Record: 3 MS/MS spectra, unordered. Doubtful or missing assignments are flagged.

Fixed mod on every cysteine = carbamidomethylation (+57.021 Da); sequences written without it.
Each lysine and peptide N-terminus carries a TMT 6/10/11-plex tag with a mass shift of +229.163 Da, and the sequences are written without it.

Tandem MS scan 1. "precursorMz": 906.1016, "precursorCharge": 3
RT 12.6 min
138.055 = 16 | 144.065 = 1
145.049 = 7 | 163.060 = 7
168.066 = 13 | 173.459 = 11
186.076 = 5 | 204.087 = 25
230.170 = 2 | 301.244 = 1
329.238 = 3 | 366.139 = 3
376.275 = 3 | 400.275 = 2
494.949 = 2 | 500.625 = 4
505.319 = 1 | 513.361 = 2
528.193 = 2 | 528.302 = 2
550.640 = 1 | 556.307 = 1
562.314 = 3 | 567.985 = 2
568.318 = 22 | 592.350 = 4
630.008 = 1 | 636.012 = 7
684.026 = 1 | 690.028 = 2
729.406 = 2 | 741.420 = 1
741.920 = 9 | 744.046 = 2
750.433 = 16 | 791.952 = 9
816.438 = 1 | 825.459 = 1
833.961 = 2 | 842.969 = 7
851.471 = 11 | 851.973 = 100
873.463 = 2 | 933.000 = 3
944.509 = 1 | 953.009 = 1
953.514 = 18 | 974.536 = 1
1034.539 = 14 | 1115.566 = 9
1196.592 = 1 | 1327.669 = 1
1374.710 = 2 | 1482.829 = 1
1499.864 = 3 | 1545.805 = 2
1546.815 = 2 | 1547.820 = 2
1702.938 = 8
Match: VALN[Glycan:HexNAc2Hex5]GSHSEK, probability 0.90
Assigned peaks:
HexNAc fragment oxonium	138.055
HexNAc fragment oxonium	144.065
HexNAc-2H2O oxonium	168.066
HexNAc-H2O oxonium	186.076
HexNAc oxonium	204.087
whole tag	230.170
a(1)	301.244
b(1)	329.238
HexHexNAc oxonium	366.139
y(1)	376.275
b(2)	400.275
Y0+++	500.625
y(2)	505.319
b(3)	513.361
Hex2HexNAc oxonium	528.193
Y1+++	568.318
y(3)	592.350
Y2+++	636.012
Y3+++	690.028
y(4)	729.406
Y4+++	744.046
Y0++	750.433
y(5)	816.438
Y1++	851.973
y(6)	873.463
Y2++	953.514
Y3++	1034.539
Y4++	1115.566
Y5++	1196.592
Y0	1499.864
Y1	1702.938

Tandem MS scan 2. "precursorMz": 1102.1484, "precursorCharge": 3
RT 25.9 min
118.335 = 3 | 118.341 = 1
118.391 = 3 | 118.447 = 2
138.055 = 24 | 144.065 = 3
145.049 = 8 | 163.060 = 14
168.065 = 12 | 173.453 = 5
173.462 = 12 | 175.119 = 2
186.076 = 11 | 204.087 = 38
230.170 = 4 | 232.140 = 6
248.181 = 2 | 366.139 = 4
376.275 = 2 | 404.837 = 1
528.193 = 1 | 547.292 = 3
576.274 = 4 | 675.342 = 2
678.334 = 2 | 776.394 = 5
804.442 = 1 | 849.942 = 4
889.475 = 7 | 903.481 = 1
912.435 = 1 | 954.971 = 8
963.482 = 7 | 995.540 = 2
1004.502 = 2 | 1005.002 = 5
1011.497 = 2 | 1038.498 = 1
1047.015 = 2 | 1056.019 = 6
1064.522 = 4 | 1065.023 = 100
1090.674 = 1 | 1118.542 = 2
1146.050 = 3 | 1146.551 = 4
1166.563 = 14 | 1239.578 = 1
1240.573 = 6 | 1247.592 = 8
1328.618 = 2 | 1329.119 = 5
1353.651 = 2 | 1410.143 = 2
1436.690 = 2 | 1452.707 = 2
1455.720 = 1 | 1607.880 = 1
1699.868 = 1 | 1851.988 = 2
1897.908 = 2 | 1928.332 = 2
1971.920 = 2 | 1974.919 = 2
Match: N[Glycan:HexNAc2Hex5Fuc1]M[Oxidation]SFVNDLTVTQDGR, probability 0.90
Assigned peaks:
HexNAc fragment oxonium	138.055
HexNAc fragment oxonium	144.065
HexNAc-2H2O oxonium	168.065
y(1)	175.119
HexNAc-H2O oxonium	186.076
HexNAc oxonium	204.087
whole tag	230.170
y(2)	232.140
HexHexNAc oxonium	366.139
Hex2HexNAc oxonium	528.193
y(5)	576.274
y(6)	675.342
y(7)	776.394
y(8)	889.475
y(9)	1004.502
y(10)	1118.542
Y1+Fuc++	1146.050
Y1+Fuc++ 13C	1146.551
b(8)	1166.563
Y2+Fuc++	1247.592

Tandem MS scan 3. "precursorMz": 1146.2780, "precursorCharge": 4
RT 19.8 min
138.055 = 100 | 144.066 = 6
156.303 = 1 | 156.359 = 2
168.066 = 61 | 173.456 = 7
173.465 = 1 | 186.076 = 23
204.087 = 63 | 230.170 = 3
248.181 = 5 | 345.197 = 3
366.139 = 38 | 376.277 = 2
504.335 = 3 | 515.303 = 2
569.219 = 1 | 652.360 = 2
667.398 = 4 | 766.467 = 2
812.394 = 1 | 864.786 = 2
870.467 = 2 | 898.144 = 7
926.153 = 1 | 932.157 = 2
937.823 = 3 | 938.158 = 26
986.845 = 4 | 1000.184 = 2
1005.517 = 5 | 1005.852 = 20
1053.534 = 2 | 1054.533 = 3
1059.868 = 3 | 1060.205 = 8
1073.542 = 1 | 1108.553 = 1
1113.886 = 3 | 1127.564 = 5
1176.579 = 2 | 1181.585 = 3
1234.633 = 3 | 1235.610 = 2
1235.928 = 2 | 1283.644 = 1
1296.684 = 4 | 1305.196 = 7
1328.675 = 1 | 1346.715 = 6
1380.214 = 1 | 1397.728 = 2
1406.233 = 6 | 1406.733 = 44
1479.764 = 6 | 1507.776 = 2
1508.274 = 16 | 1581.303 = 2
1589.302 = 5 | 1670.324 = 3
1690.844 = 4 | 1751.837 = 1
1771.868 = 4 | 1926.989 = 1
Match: no peptide assigned

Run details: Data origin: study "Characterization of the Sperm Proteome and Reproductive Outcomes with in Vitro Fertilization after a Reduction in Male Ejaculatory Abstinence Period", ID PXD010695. Sample origin: Homo sapiens. Recorded for this sample: material: sperm from semen; clinical group: normal. Protease for the digest: trypsin. Instrument used: Orbitrap Fusion. Fragmentation used: HCD.